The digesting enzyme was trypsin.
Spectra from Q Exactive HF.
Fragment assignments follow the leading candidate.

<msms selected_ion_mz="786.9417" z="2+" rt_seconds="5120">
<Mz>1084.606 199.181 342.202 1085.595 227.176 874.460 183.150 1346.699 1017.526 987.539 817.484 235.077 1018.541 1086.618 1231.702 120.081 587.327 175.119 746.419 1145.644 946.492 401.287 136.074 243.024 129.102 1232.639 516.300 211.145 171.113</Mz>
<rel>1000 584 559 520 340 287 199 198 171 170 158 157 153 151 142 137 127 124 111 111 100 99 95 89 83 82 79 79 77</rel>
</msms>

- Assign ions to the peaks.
  1084.606 [y11], 199.181 [a2], 342.202 [b3], 227.176 [b2], 874.460 [y9], 183.150 [internal PL-CO], 1346.699 [y13], 987.539 [y10], 1231.702 [y12], 120.081 [immonium F], 587.327 [y6], 175.119 [y1], 211.145 [internal PL]

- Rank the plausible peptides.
  LIDFPLSSLANAGVR
Estimated probability: 99%

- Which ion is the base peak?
  m/z 1084.606, ion y11, the last 11 residues (PLSSLANAGVR), charge 1+.

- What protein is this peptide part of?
  Glycogen biosynthesis protein GlgD (glgD, A0A0H2UQ67), residues 39 to 53.